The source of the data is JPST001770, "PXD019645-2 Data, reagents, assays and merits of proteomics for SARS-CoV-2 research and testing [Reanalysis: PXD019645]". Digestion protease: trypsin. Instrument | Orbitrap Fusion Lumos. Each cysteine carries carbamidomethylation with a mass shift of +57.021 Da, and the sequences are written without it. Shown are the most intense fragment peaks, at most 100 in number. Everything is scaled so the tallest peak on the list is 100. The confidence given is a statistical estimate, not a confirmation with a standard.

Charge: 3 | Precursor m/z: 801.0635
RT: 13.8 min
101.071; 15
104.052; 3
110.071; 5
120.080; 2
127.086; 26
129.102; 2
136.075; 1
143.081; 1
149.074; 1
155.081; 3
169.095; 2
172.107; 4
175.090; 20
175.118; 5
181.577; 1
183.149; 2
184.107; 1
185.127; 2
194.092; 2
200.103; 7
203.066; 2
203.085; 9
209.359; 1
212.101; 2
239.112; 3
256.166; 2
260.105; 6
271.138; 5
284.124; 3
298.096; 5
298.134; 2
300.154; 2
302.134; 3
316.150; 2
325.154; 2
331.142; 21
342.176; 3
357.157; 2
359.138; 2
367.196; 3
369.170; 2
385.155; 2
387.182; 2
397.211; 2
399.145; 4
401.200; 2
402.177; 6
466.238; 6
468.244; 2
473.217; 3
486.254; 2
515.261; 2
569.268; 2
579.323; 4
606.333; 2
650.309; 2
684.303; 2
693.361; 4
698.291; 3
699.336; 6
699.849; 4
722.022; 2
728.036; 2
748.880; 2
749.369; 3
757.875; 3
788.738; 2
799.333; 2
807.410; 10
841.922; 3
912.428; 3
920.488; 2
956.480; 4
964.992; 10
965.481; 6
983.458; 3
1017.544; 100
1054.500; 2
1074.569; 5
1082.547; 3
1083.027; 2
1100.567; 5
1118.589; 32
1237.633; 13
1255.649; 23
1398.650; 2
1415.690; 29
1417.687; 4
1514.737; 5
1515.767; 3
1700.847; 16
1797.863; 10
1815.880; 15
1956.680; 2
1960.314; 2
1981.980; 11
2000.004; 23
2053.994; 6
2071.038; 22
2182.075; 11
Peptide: AMQAALDSVVCHTPLNNLGFSR (99%)
Elemental formula: C102H165N31O32S2
Mass error: +0.3 ppm
Bond coverage: 17 of 21
Interpreted peaks: {"101.07": "Imm-Q", "104.05": "Imm-M", "110.07": "Imm-H", "120.08": "Imm-F", "143.08": "int. AA", "172.11": "int. QA-28", "175.09": "a2", "175.12": "y1", "185.13": "int. AL", "200.10": "int. QA", "203.07": "int. DS", "203.09": "b2", "239.11": "int. HT", "256.17": "int. AAL", "260.11": "int. MQ", "271.14": "int. QAA", "284.12": "int. DSV-18", "298.10": "int. CH", "300.15": "int. ALD", "302.13": "int. DSV", "316.15": "int. LDS", "331.14": "b3", "342.18": "int. LNN", "385.16": "b4-17", "399.15": "int. CHT", "401.20": "int. DSVV", "402.18": "b4", "466.24": "y4", "473.22": "b5", "569.27": "b6-17", "579.32": "y5", "684.30": "b7-17", "693.36": "y6", "699.34": "y12-18^2", "748.88": "y13-18^2", "749.37": "y13-17^2", "757.88": "y13^2", "807.41": "y7", "841.92": "y15-18^2", "920.49": "y8", "956.48": "y17-17^2", "964.99": "y17^2", "1017.54": "y9", "1100.57": "y10-18", "1118.59": "y10", "1237.63": "y11-18", "1255.65": "y11", "1398.65": "y12-17", "1415.69": "y12", "1514.74": "y13", "1700.85": "y15", "1797.86": "y16-18", "1815.88": "y16", "1981.98": "y18-18", "2000.00": "y18", "2053.99": "y19-17", "2071.04": "y19", "2182.08": "y20-17"}